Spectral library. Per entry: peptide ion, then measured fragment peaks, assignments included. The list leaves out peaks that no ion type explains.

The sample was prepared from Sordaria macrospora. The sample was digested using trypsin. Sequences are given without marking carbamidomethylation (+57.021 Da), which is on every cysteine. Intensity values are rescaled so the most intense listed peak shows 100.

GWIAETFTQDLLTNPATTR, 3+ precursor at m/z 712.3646
157.1331 2 int(IA-CO)
159.0911 6 imm(W)
175.1187 6 y1
185.1274 2 int(IA)
201.0861 2 int(AE)
216.1140 22 a2
221.1275 5 int(TF-CO)
230.1133 3 int(TQ)
244.1084 85 b2
249.1228 5 int(TF)
273.1548 7 y5 2+
276.1669 3 y2
284.1243 2 int(AET-H2O)
302.1331 2 int(AET)
313.1485 2 int(TNP)
314.1700 2 int(IAE)
345.1386 7 int(TQD)
357.1920 18 b3
377.2131 6 y3
428.2278 6 b4
448.2503 5 y4
492.2099 2 int(FTQD)
527.2905 2 y5-H2O
528.2729 6 y5-NH3
545.3041 93 y5
557.2698 4 b5
640.3054 2 b6-H2O
658.3168 4 b6
659.3475 48 y6
743.3698 3 y7-NH3
760.3919 100 y7
855.4686 3 y8-H2O
856.4538 4 y8-NH3
873.4791 57 y8
906.4218 4 b8
969.5421 2 y9-NH3
986.5610 17 y9
1084.5615 2 y10-NH3
1101.5847 23 y10
1149.5039 6 b10
1212.6045 2 y11-NH3
1229.6375 7 y11
1245.5869 3 b11-NH3
1313.6799 2 y12-NH3
1330.6965 2 y12
Est. probability: 99%

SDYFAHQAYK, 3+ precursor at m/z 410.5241
110.0714 18 imm(H)
120.0810 31 imm(F)
129.1022 26 y1-H2O
136.0757 100 imm(Y)
147.1128 20 y1
175.0708 28 a2
181.1083 2 int(AH-CO)
200.1030 2 int(QA)
203.0659 22 b2
209.1031 10 int(AH)
251.1021 29 int(DY-CO)
266.1250 9 int(HQ)
279.0978 6 int(DY)
283.1434 34 int(YF-CO)
310.1760 9 y2
311.1396 9 int(YF)
323.6684 16 y5 2+
337.1619 14 int(AHQ)
350.6729 2 y6-NH3 2+
356.1724 6 int(FAH)
359.1867 11 y6 2+
363.1660 2 int(QAY)
381.2147 8 y3
408.1996 10 int(AHQA)
426.1644 2 int(DYF)
432.7234 14 y7 2+
484.2318 4 int(FAHQ)
492.2466 9 y4-NH3
500.2243 3 int(HQAY)
509.2728 15 y4
514.2537 7 y8 2+
646.3303 26 y5
717.3669 41 y6
864.4407 19 y7
Est. probability: 99%